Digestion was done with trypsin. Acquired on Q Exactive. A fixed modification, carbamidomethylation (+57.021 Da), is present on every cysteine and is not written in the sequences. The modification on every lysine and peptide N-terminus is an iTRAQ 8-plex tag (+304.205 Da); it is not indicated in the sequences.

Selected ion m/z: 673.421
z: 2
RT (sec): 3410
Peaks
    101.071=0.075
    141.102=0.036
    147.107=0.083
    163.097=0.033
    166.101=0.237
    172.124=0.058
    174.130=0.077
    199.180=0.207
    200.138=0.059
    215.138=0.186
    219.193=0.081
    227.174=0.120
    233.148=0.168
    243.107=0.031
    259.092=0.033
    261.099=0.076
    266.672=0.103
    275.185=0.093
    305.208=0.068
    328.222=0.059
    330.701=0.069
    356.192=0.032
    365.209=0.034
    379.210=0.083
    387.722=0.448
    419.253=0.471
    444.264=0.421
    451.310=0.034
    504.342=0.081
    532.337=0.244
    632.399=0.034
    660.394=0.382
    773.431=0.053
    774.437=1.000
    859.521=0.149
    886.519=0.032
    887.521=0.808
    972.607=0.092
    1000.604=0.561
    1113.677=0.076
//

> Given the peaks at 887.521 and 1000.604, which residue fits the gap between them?
The two peaks differ by 113.083; this matches leucine or isoleucine (L/I), residue mass 113.084.

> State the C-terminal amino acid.
T, threonine.

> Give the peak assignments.
y2 at 233.148, b1 at 419.253, b2 at 532.337, b3 at 660.394, b4 at 774.437, b5 at 887.521, b6 at 1000.604, b7 at 1113.677, y2-H2O at 215.138, y3-H2O at 328.222, a2 at 504.342, a3 at 632.399, a5 at 859.521, a6 at 972.607, internal LL-CO at 199.180, internal LL at 227.174, internal QN at 243.107, internal LQN at 356.192, immonium Q at 101.071, tag ion at 305.208

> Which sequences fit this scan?
NLQNLLILT [99%]

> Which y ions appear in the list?
y2.

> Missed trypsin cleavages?
No, none.